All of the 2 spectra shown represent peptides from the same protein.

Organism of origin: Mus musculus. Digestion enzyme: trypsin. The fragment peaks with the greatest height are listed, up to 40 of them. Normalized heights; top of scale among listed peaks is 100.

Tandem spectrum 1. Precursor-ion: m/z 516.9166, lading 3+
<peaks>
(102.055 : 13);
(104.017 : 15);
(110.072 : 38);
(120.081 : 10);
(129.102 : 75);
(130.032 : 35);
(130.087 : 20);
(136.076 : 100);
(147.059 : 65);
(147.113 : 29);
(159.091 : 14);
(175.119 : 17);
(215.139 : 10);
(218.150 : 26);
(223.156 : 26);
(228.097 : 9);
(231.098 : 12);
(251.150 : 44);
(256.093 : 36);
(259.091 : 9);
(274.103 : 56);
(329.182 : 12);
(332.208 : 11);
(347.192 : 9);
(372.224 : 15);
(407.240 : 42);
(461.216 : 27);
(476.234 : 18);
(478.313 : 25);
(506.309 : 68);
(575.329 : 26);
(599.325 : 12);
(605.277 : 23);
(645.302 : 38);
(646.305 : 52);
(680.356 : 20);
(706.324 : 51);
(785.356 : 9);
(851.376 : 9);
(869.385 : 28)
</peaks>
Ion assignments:
147.113 → y1
218.150 → y2
347.192 → y3
476.234 → y4
605.277 → y5
706.324 → y6
869.385 → y7
251.150 → b2
407.240 → b4
506.309 → b5
680.356 → b6
129.102 → y1-H2O
130.087 → y1-NH3
329.182 → y3-H2O
851.376 → y7-H2O
332.208 → b3-H2O
223.156 → a2
478.313 → a5
231.098 → internal TE
259.091 → internal EE
102.055 → E immonium
110.072 → H immonium
136.076 → Y immonium
Plausible peptides:
1. HLVGVC(pam)YTEEEAK, strong

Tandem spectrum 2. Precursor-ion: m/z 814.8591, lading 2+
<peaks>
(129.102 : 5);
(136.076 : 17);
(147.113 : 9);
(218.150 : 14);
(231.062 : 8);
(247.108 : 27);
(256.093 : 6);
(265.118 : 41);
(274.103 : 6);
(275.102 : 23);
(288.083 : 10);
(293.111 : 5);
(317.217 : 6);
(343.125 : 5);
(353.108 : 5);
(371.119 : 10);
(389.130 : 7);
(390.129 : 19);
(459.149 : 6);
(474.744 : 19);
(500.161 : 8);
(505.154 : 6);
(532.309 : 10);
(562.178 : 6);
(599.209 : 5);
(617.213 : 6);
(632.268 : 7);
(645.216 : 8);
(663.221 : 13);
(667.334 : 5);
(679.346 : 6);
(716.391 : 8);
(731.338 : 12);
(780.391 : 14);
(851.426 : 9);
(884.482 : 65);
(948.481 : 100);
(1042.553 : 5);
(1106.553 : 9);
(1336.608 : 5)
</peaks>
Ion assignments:
147.113 → y1
218.150 → y2
317.217 → y3
532.309 → y5
679.346 → y6
780.391 → y7
851.426 → y8
948.481 → y9
474.744 → y9++
1106.553 → y11
1336.608 → y13
293.111 → b2
129.102 → y1-H2O
716.391 → y7-CH4SO
884.482 → y9-CH4SO
1042.553 → y11-CH4SO
275.102 → b2-H2O
390.129 → b3-H2O
505.154 → b4-H2O
562.178 → b5-H2O
663.221 → b6-H2O
265.118 → a2
231.062 → internal DD
256.093 → internal DGT-H2O
274.103 → internal DGT
288.083 → internal DDG
389.130 → internal DDGT
632.268 → internal PATM(ox)SQ
136.076 → Y immonium
Plausible peptides:
1. EYDDGTPATM(ox)SQVAK, very strong

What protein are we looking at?
Cytochrome c1, heme protein, mitochondrial (Cyc1, Q9D0M3).

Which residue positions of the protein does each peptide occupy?
HLVGVCYTEEEAK (134-146), EYDDGTPATMSQVAK (254-268).

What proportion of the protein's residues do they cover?
28 of 325 residues (9%).